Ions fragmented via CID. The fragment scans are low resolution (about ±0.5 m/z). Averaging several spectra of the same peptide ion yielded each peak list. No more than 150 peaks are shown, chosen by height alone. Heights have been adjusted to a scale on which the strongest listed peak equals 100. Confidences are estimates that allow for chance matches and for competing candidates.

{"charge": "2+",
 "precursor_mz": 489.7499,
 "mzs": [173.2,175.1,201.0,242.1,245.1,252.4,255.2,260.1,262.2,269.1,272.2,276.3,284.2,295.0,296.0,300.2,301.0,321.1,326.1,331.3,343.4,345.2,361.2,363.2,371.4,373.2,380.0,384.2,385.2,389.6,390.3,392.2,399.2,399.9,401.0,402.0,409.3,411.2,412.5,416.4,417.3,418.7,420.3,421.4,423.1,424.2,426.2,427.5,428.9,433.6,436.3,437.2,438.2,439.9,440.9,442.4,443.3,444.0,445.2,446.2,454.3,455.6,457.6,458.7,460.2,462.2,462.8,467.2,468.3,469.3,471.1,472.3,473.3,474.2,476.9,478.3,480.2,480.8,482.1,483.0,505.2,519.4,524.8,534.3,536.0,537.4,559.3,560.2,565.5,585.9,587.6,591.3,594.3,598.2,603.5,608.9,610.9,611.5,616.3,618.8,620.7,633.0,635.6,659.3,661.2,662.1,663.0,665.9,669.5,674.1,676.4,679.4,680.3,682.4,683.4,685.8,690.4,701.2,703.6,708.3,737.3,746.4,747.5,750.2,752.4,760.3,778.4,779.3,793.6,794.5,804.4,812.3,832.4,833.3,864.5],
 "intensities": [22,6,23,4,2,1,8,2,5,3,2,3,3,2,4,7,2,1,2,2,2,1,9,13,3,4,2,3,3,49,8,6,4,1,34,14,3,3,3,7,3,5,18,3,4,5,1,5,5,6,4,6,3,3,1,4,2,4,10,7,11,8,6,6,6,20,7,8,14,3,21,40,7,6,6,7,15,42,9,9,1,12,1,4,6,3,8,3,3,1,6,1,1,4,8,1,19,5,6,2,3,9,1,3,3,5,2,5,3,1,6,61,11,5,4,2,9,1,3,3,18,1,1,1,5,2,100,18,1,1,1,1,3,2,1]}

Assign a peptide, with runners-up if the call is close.
SLVC[Carbamidomethyl]VGSEK
Confidence: very strong

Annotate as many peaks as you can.
276.3 y2
363.2 y3
420.3 y4
519.4 y5
679.4 y6
778.4 y7
389.6 y7^2+
300.2 b3
460.2 b4
559.3 b5
616.3 b6
832.4 b8
173.2 a2
480.8 precursor-H2O^2+
421.4 y4 M+1
560.2 b5 M+1
680.3 y6 M+1
779.3 y7 M+1
833.3 b8 M+1

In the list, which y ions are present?
y2, y3, y4, y5, y6 and y7.